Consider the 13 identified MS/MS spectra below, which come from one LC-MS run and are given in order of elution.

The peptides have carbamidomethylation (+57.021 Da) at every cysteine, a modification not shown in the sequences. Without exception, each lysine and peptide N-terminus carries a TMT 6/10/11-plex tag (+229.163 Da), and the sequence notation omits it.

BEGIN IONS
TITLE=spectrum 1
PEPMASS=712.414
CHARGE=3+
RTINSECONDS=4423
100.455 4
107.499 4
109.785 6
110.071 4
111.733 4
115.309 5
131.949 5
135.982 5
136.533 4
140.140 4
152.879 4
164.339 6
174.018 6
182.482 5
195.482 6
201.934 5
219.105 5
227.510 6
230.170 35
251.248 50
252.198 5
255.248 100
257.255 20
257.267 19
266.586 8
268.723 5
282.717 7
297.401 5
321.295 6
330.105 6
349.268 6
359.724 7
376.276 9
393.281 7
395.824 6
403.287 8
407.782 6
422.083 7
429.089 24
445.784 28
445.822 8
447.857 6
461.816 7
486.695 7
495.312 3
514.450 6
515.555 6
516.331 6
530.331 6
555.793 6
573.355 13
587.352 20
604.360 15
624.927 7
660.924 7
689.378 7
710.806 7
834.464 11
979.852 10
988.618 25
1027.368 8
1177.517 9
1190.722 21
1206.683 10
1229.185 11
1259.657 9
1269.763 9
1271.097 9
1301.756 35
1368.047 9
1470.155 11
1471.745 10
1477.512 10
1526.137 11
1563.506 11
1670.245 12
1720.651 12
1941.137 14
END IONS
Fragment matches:
- 376.276: y1
- 604.360: y3
- 834.464: y5
- 407.782: b3^2+
- 988.618: b5
- 530.331: b6^2+
- 587.352: b7^2+
- 1301.756: b8
- 230.170: tag ion
Candidate: KNISSANQMVNNK
Match probability: 90%
Calculated mass: 2134.2137 Da

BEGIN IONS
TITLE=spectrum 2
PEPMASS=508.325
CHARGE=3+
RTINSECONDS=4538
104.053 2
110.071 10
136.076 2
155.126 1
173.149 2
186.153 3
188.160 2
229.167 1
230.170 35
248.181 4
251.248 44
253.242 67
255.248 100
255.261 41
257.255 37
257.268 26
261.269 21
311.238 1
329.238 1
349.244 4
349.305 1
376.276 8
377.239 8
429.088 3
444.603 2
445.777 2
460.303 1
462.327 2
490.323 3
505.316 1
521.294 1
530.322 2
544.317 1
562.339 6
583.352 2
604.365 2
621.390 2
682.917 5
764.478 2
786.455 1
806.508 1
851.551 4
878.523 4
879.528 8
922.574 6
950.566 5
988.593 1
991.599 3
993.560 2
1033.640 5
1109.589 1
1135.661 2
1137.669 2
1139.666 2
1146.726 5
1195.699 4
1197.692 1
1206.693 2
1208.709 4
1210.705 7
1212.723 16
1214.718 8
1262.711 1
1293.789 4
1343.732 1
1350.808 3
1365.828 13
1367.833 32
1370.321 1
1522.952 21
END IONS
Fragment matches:
- 376.276: y1
- 505.316: y2
- 562.339: y3
- 460.303: y4^2+
- 1033.640: y5
- 1146.726: y6
- 377.239: b1
- 490.323: b2
- 604.365: b3
- 349.244: a1
- 462.327: a2
- 1522.952: precursor
- 230.170: tag ion
Candidate: FINKGEK
Match probability: 90%
Calculated mass: 1521.9487 Da

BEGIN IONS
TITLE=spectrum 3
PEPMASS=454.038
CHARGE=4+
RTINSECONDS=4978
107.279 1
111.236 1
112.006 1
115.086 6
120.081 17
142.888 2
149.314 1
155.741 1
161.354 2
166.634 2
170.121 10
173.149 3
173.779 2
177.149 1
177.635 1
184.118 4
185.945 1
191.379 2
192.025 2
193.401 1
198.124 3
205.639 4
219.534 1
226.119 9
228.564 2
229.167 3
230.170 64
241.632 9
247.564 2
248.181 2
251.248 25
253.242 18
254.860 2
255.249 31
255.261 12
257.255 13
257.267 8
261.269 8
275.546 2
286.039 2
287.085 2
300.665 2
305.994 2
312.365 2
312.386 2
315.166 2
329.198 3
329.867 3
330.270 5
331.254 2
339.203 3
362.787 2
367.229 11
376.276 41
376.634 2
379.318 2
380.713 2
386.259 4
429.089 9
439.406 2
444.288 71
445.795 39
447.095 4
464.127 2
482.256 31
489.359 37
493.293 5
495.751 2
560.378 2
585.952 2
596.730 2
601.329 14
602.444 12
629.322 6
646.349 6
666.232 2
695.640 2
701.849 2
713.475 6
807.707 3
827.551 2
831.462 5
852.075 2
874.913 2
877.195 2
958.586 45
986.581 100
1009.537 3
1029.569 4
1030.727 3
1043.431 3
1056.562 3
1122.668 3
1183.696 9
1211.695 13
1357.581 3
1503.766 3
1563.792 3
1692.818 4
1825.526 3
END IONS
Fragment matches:
- 376.276: y1
- 489.359: y2
- 602.444: y3
- 827.551: y5
- 367.229: b1
- 184.118: b1^2+
- 482.256: b2
- 241.632: b2^2+
- 629.322: b3
- 315.166: b3^2+
- 986.581: b4
- 1211.695: b6
- 713.475: y4-NH3
- 601.329: a3
- 958.586: a4
- 1183.696: a6
- 339.203: int(PQI)
- 120.081: imm F
- 230.170: tag ion
Candidate: HDFKPQIIK
Match probability: 99%
Calculated mass: 1812.1230 Da

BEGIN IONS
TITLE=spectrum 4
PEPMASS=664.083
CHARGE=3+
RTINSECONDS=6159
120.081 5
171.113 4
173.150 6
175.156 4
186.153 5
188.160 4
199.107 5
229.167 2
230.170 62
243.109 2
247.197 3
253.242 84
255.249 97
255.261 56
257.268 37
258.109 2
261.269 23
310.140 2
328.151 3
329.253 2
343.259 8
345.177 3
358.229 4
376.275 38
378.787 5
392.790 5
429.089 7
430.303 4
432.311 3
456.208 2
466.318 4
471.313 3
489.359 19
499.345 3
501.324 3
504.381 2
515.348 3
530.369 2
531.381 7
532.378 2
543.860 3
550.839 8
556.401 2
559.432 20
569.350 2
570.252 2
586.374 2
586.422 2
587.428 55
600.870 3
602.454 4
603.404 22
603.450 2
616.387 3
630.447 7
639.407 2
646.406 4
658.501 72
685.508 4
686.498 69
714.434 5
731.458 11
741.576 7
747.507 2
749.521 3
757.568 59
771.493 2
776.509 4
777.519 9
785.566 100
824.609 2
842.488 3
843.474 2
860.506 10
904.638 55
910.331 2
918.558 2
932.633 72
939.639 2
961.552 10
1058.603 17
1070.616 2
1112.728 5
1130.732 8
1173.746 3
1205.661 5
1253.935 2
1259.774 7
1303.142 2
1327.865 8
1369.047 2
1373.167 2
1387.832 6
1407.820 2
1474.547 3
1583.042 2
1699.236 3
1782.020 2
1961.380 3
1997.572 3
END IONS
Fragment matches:
- 376.275: y1
- 489.359: y2
- 603.404: y3
- 731.458: y4
- 860.506: y5
- 961.552: y6
- 1058.603: y7
- 1205.661: y8
- 587.428: b1
- 686.498: b2
- 785.566: b3
- 932.633: b4
- 515.348: b5^2+
- 1130.732: b6
- 1259.774: b7
- 1387.832: b8
- 586.374: y3-NH3
- 714.434: y4-NH3
- 842.488: y5-H2O
- 843.474: y5-NH3
- 1112.728: b6-H2O
- 559.432: a1
- 658.501: a2
- 757.568: a3
- 904.638: a4
- 171.113: int(PT-CO)
- 199.107: int(PT)
- 243.109: int(QN)
- 258.109: int(EQ)
- 310.140: int(PTE-H2O)
- 328.151: int(PTE)
- 456.208: int(PTEQ)
- 570.252: int(PTEQN)
- 120.081: imm F
- 230.170: tag ion
Candidate: KVVFPTEQNLK
Match probability: 99%
Calculated mass: 1989.2231 Da

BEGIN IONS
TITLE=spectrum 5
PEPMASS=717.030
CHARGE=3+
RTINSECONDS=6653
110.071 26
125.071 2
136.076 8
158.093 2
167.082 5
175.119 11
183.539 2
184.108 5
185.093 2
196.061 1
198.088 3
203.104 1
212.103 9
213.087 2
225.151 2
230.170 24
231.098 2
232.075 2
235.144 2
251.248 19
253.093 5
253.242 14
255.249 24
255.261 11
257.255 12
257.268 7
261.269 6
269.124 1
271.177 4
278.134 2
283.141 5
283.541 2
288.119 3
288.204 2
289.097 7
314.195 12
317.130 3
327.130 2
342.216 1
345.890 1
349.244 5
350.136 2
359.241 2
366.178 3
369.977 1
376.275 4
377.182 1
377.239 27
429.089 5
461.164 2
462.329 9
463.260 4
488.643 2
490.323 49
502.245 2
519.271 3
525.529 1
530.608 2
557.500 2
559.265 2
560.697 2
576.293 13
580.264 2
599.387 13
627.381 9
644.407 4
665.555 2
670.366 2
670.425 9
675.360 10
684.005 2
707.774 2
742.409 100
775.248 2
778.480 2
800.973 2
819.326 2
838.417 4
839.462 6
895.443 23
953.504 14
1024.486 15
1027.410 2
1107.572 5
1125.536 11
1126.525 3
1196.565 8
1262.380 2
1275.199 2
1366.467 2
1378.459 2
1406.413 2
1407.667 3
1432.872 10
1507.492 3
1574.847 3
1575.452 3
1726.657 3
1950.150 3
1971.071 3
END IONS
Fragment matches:
- 175.119: y1
- 288.204: y2
- 359.241: y3
- 519.271: y4
- 576.293: y5
- 675.360: y6
- 838.417: y7
- 895.443: y8
- 1024.486: y9
- 1125.536: y10
- 1196.565: y11
- 1407.667: y13
- 377.239: b1
- 490.323: b2
- 627.381: b3
- 314.195: b3^2+
- 742.409: b4
- 839.462: b5
- 953.504: b6
- 158.093: y1-NH3
- 271.177: y2-NH3
- 342.216: y3-NH3
- 502.245: y4-NH3
- 559.265: y5-NH3
- 1107.572: b8-H2O
- 349.244: a1
- 462.329: a2
- 599.387: a3
- 184.108: int(PN-CO)
- 185.093: int(DP-CO)
- 203.104: int(TE-CO)
- 212.103: int(PN)
- 213.087: int(DP)
- 231.098: int(TE)
- 232.075: int(CA)
- 253.093: int(HD)
- 283.141: int(PNA)
- 288.119: int(TEG)
- 289.097: int(GCA)
- 317.130: int(VGC)
- 327.130: int(DPN)
- 350.136: int(EGY)
- 366.178: int(LHD)
- 377.182: int(GYVG)
- 110.071: imm H
- 136.076: imm Y
- 230.170: tag ion
Candidate: FLHDPNATEGYVGCALR
Match probability: 99%
Calculated mass: 2148.0625 Da

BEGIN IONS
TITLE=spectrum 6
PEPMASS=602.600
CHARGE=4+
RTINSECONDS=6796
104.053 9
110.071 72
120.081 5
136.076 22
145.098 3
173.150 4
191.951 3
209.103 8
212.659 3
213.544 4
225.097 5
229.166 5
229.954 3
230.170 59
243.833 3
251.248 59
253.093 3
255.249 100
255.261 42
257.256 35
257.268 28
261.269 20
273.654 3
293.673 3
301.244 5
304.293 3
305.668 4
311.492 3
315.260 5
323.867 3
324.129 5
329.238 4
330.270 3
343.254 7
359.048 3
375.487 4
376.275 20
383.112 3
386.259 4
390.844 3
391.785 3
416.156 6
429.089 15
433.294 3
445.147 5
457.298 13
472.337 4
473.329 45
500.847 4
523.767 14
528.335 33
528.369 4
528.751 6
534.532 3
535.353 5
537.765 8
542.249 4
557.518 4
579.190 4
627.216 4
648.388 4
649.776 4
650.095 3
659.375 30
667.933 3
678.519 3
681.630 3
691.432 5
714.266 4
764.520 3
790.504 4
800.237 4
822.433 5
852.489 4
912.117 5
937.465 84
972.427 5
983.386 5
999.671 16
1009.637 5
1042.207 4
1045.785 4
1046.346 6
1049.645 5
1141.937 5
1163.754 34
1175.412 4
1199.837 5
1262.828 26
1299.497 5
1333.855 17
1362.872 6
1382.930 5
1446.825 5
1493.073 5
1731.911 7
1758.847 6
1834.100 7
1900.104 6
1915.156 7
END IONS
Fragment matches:
- 376.275: y1
- 473.329: y2
- 472.337: y4^2+
- 500.847: y5^2+
- 1163.754: y6
- 1262.828: y7
- 1333.855: y8
- 343.254: b1
- 457.298: b2
- 528.335: b3
- 659.375: b4
- 822.433: b5
- 937.465: b6
- 537.765: b7^2+
- 315.260: a1
- 324.129: int(DHA)
- 416.156: int(YDH)
- 528.369: int(GLK)
- 691.432: int(YGLK)
- 104.053: imm M
- 110.071: imm H
- 136.076: imm Y
- 230.170: tag ion
Candidate: LNAMYDHAVYGLKPK
Match probability: 99%
Calculated mass: 2406.3702 Da

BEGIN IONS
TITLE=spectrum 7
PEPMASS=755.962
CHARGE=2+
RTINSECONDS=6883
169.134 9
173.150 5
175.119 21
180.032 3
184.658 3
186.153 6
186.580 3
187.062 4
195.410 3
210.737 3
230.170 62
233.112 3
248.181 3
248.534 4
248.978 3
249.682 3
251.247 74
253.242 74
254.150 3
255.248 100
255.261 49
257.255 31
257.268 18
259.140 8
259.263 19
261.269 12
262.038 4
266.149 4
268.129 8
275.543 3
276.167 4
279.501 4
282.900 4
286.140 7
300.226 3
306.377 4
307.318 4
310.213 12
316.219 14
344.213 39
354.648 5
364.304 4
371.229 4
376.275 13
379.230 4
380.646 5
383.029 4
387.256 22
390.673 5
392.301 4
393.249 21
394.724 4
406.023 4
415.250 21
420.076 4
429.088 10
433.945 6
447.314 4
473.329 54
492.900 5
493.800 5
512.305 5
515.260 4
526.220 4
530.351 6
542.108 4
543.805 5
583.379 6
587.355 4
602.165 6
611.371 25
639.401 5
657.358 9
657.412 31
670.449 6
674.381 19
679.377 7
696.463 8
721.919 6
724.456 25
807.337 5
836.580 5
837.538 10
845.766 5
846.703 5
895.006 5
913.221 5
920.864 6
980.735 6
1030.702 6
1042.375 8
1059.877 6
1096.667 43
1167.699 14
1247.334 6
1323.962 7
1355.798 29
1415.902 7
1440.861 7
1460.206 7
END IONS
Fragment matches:
- 175.119: y1
- 276.167: y2
- 674.381: y6
- 1096.667: y10
- 1167.699: y11
- 344.213: b1
- 415.250: b2
- 512.305: b3
- 611.371: b4
- 724.456: b5
- 837.538: b6
- 259.140: y2-NH3
- 657.358: y6-NH3
- 316.219: a1
- 387.256: a2
- 583.379: a4
- 696.463: a5
- 268.129: int(PTS-H2O)
- 286.140: int(PTS)
- 310.213: int(PVI)
- 230.170: tag ion
Candidate: NAPVIIPTSITR
Match probability: 99%
Calculated mass: 1509.9082 Da

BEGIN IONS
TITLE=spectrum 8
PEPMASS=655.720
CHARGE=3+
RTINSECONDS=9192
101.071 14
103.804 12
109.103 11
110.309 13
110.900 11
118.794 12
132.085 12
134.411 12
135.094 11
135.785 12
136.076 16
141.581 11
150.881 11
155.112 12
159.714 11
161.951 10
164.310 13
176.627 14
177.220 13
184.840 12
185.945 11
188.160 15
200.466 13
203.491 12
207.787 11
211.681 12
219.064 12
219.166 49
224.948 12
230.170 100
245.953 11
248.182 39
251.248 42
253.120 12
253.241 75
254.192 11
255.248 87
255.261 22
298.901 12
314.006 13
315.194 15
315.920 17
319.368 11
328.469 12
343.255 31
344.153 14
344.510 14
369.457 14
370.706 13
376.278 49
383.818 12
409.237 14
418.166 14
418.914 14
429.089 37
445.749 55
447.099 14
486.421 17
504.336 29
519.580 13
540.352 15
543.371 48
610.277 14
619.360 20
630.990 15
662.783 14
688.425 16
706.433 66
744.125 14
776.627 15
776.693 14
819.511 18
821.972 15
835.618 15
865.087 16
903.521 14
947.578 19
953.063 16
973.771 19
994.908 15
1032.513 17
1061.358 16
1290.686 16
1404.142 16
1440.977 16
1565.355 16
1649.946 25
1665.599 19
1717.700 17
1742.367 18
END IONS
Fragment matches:
- 376.278: y1
- 504.336: y2
- 619.360: y3
- 343.255: b1
- 543.371: b3
- 706.433: b4
- 819.511: b5
- 947.578: b6
- 688.425: b4-H2O
- 101.071: imm Q
- 136.076: imm Y
- 230.170: tag ion
Candidate: LLSYLQTANLDQK
Match probability: 99%
Calculated mass: 1964.1348 Da

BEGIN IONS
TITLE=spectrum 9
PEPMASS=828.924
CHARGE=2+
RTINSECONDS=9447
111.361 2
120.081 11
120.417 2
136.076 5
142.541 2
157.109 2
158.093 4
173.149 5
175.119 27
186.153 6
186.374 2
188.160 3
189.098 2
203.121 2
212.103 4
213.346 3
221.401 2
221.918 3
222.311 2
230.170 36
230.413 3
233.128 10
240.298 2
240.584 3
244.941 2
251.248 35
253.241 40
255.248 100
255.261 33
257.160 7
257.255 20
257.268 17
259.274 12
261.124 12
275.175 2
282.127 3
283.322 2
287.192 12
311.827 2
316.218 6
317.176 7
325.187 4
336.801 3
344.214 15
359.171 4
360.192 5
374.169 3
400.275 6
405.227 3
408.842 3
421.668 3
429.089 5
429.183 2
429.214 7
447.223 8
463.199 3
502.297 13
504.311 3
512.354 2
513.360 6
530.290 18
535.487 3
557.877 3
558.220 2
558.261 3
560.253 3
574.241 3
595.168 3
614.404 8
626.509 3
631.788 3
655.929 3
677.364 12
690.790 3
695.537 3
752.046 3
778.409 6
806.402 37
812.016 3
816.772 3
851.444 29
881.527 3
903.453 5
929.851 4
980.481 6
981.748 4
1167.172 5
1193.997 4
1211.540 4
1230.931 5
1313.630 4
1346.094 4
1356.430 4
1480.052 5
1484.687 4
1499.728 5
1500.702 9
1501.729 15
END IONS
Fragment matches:
- 175.119: y1
- 405.227: y3
- 851.444: y7
- 980.481: y8
- 1313.630: y10
- 344.214: b1
- 530.290: b2
- 677.364: b3
- 806.402: b4
- 903.453: b5
- 157.109: y1-H2O
- 158.093: y1-NH3
- 257.160: y2-NH3
- 316.218: a1
- 502.297: a2
- 778.409: a4
- 360.192: int(PYV)
- 374.169: int(FEP)
- 447.223: int(PYVS)
- 463.199: int(WFE)
- 560.253: int(WFEP)
- 120.081: imm F
- 136.076: imm Y
- 230.170: tag ion
Candidate: NWFEPYVSMVR
Match probability: 99%
Calculated mass: 1655.8333 Da

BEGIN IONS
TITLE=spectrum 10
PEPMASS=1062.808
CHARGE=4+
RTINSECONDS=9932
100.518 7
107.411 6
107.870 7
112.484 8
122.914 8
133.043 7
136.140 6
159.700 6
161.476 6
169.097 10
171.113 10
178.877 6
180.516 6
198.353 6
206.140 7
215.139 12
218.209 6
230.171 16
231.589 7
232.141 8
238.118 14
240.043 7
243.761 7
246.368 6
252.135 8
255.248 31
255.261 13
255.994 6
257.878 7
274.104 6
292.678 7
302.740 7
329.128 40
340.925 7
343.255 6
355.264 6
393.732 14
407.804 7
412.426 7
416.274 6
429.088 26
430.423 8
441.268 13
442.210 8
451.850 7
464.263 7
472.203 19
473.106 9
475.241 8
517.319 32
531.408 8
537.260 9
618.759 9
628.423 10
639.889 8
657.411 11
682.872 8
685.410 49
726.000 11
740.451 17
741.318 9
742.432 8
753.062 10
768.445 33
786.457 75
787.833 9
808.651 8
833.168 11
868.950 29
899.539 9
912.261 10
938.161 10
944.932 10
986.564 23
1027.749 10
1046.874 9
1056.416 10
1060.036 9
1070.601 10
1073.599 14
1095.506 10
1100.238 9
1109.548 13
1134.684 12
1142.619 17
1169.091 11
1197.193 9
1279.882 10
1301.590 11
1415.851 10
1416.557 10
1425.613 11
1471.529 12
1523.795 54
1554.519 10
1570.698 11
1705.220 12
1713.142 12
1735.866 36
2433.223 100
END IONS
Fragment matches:
- 232.141: y2
- 475.241: y4
- 1095.506: y9
- 1523.795: y11
- 1735.866: y13
- 2433.223: y20
- 343.255: b1
- 517.319: b3
- 685.410: b5
- 786.457: b6
- 899.539: b7
- 986.564: b8
- 1073.599: b9
- 768.445: b6-H2O
- 1142.619: b10-H2O
- 657.411: a5
- 274.104: int(SGE)
- 329.128: int(PAC)
- 442.210: int(PACL)
- 472.203: int(PTSGE)
- 133.043: imm C(cam)
- 230.171: tag ion
Candidate: LSSPATLSSSITPACLPTSGEILPDKAPCYVTGWGR
Match probability: 90%
Calculated mass: 4247.2012 Da

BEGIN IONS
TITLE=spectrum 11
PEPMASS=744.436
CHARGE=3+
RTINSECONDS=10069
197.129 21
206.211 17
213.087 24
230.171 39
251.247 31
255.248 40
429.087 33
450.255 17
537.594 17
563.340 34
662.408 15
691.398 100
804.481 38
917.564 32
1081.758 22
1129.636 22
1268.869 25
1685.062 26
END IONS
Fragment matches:
- 662.408: y4
- 450.255: b2
- 563.340: b3
- 691.398: b4
- 804.481: b5
- 917.564: b6
- 1129.636: b8
- 197.129: int(PV)
- 213.087: int(PD)
- 230.171: tag ion
Candidate: YGIQILPDPVMLGQTK
Match probability: 90%
Calculated mass: 2230.2801 Da

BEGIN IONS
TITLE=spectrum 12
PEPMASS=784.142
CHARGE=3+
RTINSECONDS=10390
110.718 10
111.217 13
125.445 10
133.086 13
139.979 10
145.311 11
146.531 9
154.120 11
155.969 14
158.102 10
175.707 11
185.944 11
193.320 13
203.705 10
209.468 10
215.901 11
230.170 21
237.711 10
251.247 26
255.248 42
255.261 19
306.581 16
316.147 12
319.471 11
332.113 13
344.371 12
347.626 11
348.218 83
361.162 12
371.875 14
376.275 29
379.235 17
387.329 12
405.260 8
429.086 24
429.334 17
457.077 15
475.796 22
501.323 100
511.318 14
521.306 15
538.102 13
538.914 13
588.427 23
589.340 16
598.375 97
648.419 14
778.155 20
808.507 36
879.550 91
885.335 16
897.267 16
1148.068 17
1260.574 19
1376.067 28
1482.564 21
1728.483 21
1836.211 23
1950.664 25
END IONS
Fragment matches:
- 376.275: y1
- 588.427: y3
- 501.323: b3
- 598.375: b4
- 808.507: b6
- 879.550: b7
- 379.235: int(PPLA)
- 521.306: int(PPLAAA)
- 230.170: tag ion
Candidate: GTLPPLAAAVGGIASQEVLK
Match probability: 90%
Calculated mass: 2349.4037 Da

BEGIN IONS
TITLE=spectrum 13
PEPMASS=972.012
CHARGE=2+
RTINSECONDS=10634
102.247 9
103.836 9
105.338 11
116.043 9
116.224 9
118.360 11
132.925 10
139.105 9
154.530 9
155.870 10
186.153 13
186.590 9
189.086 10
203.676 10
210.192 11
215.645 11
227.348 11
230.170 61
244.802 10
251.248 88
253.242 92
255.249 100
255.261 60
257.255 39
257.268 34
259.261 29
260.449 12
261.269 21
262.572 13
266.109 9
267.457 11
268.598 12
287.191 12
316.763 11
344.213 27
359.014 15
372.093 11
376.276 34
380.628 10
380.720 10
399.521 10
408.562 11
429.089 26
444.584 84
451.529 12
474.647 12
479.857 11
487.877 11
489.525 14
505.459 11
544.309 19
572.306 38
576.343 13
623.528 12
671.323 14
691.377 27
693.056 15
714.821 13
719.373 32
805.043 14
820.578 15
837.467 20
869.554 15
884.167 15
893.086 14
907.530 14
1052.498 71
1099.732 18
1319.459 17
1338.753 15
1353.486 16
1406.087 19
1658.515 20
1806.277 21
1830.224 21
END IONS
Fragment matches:
- 376.276: y1
- 287.191: b1
- 344.213: b2
- 572.306: b4
- 719.373: b5
- 1052.498: b8
- 544.309: a4
- 691.377: a5
- 230.170: tag ion
Candidate: GGPMFFADMVGLDK
Match probability: 90%
Calculated mass: 1942.0098 Da

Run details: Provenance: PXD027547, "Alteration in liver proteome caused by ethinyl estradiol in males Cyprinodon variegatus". The sample was taken from Cyprinodon variegatus. The study asks how the synthetic estrogen ethinyl estradiol changes the liver proteome of adult male sheepshead minnow. Fish were exposed to 100 ng/L ethinyl estradiol or a DMSO solvent control for 7 days. Five pools per treatment, each of three fish, were labelled in one TMT10-plex set and split into 8 fractions. Digest: trypsin. The spectra were recorded on LTQ Orbitrap Elite.